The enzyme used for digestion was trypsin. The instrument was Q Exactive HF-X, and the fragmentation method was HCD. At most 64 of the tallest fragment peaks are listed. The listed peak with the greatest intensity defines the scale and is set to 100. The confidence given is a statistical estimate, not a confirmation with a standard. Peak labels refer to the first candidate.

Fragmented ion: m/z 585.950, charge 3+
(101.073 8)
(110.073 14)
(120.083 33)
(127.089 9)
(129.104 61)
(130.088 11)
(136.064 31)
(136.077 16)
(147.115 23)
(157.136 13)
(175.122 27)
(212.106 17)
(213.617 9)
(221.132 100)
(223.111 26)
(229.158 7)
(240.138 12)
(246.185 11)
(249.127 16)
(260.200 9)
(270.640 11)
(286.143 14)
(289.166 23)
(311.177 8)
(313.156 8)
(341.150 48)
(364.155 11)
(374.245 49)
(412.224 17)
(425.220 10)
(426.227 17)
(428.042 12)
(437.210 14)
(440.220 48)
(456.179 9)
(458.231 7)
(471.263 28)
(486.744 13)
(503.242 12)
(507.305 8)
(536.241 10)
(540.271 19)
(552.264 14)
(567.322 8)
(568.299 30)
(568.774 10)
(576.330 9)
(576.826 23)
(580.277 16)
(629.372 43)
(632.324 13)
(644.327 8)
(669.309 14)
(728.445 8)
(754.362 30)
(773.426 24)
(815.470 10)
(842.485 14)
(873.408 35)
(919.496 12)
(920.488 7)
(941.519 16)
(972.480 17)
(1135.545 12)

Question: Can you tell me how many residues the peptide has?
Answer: Peptide length = 15 residues.

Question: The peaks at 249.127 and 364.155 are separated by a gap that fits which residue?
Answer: Observed 115.028, residue mass 115.027, matched to aspartate (D).

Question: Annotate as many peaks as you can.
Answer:
ion	m/z
y1 +R	175.122
y3 +GG	289.166
y4 +H	426.227
y4++	213.617
y5 +N	540.271
y5++	270.640
y6 +E	669.309
y8 +GF	873.408
y8++	437.210
y9 +V	972.480
y9++	486.744
y10 +Y	1135.545
y11++ +K	632.324
y13++ +DE	754.362
y13+++	503.242
y14+++ +F	552.264
b2 +TF	249.127
b3 +D	364.155
a2	221.132
p-NH3+++	580.277
int. DEKY	536.241
H immonium	110.073
F immonium	120.083
Y immonium	136.077

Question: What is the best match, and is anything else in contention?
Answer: TFDEKYVGFENHGGR (confidence 99%)